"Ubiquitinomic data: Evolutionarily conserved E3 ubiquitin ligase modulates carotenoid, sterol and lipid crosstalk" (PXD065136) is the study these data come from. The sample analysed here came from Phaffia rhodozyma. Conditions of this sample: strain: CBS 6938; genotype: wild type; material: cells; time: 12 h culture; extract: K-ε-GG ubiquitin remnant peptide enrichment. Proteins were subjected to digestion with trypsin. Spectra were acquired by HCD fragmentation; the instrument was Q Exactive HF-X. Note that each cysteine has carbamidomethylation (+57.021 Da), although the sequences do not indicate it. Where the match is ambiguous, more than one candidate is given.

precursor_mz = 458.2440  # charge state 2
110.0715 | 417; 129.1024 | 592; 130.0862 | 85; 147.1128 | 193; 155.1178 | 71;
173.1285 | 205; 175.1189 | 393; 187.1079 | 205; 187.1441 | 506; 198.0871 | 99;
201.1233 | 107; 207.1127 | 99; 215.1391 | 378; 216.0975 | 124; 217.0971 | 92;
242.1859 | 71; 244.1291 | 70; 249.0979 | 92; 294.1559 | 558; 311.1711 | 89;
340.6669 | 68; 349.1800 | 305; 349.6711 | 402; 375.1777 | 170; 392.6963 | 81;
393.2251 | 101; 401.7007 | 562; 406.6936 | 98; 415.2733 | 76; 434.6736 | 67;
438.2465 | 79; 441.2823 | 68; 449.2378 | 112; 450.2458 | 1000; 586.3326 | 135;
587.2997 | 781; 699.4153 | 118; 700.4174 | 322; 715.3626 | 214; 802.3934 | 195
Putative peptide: LSQHGFAR (99%)
Mods: none
Elemental formula: C40H62N14O11
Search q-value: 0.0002
Protein match: Glucose-6-phosphate 1-epimerase (A0A0F7SFM6)
Species: Phaffia rhodozyma
Interpreted peaks:
- 175.1189: y1
- 393.2251: y3
- 450.2458: y4
- 587.2997: y5
- 294.1559: y5 2+
- 715.3626: y6
- 802.3934: y7
- 401.7007: y7 2+
- 201.1233: b2
- 349.6711: y6-NH3 2+
- 392.6963: y7-H2O 2+
- 311.1711: b3-H2O
- 173.1285: a2
- 449.2378: precursor-H2O 2+
- 198.0871: int. SQ-H2O
- 216.0975: int. SQ
- 110.0715: imm H